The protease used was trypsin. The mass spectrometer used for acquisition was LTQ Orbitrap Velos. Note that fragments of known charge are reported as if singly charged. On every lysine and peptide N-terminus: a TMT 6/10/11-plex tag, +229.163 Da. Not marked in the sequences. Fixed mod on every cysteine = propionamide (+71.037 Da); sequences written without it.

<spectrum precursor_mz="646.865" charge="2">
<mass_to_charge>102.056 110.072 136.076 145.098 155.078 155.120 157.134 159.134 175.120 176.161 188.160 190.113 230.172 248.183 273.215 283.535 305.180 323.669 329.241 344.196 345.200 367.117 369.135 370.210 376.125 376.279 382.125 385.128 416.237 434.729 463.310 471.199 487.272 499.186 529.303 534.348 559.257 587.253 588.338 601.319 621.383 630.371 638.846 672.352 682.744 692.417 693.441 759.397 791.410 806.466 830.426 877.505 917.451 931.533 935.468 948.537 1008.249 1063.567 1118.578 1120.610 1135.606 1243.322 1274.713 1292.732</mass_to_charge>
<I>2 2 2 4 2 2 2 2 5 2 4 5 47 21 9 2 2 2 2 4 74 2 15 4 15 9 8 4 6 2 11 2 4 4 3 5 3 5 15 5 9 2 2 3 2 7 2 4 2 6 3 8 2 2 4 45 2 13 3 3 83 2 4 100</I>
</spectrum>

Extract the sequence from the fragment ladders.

The neutral mass of the precursor (m/z 646.865, 2+) is 1291.715 Da.

y ions in order from the C-terminus, measured from water plus a proton (19.018):
y1 376.279: +357.261 = K(+229.16)
y2 463.310: +87.031 = S
y3 534.348: +71.038 = A
y4 621.383: +87.035 = S
y5 692.417: +71.034 = A
y6 806.466: +114.049 = N
y7 877.505: +71.039 = A
y8 948.537: +71.032 = A
From: last y ion; to: whole peptide (MH+); difference: 344.19 = perhaps D, after taking off the terminal +229.16

The b-ion series, read from the N-terminus, with a start of 1.007 (one proton):
b1 345.200: +344.193 = perhaps D, after taking off the terminal +229.16
b2 416.237: +71.037 = A
b3 487.272: +71.035 = A
b4 601.319: +114.047 = N
b5 672.352: +71.033 = A
b6 759.397: +87.045 = S
b7 830.426: +71.029 = A
b8 917.451: +87.025 = S
Gap from the last b ion to MH+ - H2O: 357.26 = K(+229.16)

That gives [gap 344.193]AANASASK; these steps do not settle the rest.

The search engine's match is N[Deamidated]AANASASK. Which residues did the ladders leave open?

Gap 344.193 -> [TMT6plex]-N[Deamidated] (344.190)
Peptide mass: 1291.714 Da (calculated).

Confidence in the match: 0.99
Fragment annotation:
1292.732,p
345.200,b1
230.172,cleaved tag
948.537,y8
463.310,y2
621.383,y4
376.279,y1
877.505,y7
692.417,y5
416.237,b2
806.466,y6
534.348,y3
601.319,b4
759.397,b6
487.272,b3
672.352,b5
830.426,b7
917.451,b8